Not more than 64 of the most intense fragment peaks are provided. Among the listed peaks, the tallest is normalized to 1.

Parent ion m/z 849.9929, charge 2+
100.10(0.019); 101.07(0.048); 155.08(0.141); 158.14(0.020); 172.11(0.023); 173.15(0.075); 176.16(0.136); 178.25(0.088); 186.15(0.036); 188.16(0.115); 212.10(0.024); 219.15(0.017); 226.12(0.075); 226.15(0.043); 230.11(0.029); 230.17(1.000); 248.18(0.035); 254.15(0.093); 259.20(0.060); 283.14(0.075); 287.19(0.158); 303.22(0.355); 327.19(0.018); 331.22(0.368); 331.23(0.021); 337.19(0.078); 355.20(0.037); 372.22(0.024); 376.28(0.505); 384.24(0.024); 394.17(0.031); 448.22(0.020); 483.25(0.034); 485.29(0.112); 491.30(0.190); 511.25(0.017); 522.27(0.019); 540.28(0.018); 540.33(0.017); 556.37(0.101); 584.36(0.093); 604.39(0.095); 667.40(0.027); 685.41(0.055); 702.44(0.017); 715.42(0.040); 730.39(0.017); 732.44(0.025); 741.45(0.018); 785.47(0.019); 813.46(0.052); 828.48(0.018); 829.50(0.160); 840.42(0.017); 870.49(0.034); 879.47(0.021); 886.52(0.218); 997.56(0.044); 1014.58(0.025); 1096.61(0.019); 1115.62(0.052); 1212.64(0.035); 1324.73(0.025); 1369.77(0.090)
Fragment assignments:
* 376.28 = y1 +K(+229.16)
* 491.30 = y2 +D
* 604.39 = y3 +I
* 732.44 = y4 +Q
* 829.50 = y5 +P
* 886.52 = y6 +G
* 1014.58 = y7 +Q
* 1115.62 = y8 +T
* 331.22 = b1 +(+229.16)-T
* 485.29 = b3 +PG
* 584.36 = b4 +V
* 685.41 = b5 +T
* 813.46 = b6 +Q
* 870.49 = b7 +G
* 715.42 = y4-NH3
* 997.56 = y7-NH3
* 667.40 = b5-H2O
* 303.22 = a1
* 556.37 = a4
* 785.47 = a6
* 155.08 = internal PG
* 212.10 = internal TQ-H2O
* 226.12 = internal PQ
* 230.11 = internal TQ
* 254.15 = internal PGV
* 283.14 = internal QGP
* 355.20 = internal PGVT
* 483.25 = internal PGVTQ
* 540.28 = internal PGVTQG
* 101.07 = immonium Q
* 230.17 = tag ion
Interpretation: (+229.16)-TPGVTQGPQIDK(+229.16)
Conf.: high
Close rivals: none in contention
Modified residues: a TMT 6/10/11-plex tag on the N-terminus and a TMT 6/10/11-plex tag on K12
Elemental formula: C69[13C]8H129N17[15N]2O23
Precursor error: -0.3 ppm
Matched intensity: 75%
Cleavages seen: 10 of 11
From protein: Aldehyde dehydrogenase 1A1 (ALDH1A1, P00352)
Neutral mass: 1697.971 Da
Stretches of unproven order: P2-G3

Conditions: Origin (species): Homo sapiens. Conditions of this sample: material: secretome (cell culture supernatant). The protein sample was treated with trypsin for digestion. Measurements were performed with Q Exactive as the instrument.